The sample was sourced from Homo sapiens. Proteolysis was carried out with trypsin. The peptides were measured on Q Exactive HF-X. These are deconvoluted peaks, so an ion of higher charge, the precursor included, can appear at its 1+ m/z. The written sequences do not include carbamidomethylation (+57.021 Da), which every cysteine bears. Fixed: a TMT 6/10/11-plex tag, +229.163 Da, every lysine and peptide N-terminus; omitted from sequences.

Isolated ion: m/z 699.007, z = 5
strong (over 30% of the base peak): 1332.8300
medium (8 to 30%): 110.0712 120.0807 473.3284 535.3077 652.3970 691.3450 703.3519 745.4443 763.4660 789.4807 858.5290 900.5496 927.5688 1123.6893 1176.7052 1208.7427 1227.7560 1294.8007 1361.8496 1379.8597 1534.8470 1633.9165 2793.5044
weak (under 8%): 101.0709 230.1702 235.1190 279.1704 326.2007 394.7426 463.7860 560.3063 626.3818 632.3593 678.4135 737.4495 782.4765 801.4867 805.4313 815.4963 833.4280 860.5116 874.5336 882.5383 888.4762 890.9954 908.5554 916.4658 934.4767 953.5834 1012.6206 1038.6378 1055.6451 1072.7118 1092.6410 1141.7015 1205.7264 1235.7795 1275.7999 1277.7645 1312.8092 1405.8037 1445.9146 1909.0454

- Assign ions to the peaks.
  473.3284 y2 +PK | 1072.7118 y5 +IKE | 1235.7795 y6 +Y | 1332.8300 y7 +P | 1445.9146 y8 +I | 535.3077 b3 +SFA | 632.3593 b4 +P | 745.4443 b5 +I | 858.5290 b6 +L | 1092.6410 b8 +PH | 1205.7264 b9 +L | 1405.8037 b11 +AE | 1534.8470 b12 +E | 1633.9165 b13 +V | 890.9954 b14++ +F | 1909.0454 b15 +Q | 235.1190 PH internal | 860.5116 PYIKE internal | 101.0709 Imm-Q | 110.0712 Imm-H | 120.0807 Imm-F | 230.1702 cleaved tag

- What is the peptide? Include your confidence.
  SFAPILPHLAEEVFQHIPYIKEPK, 99%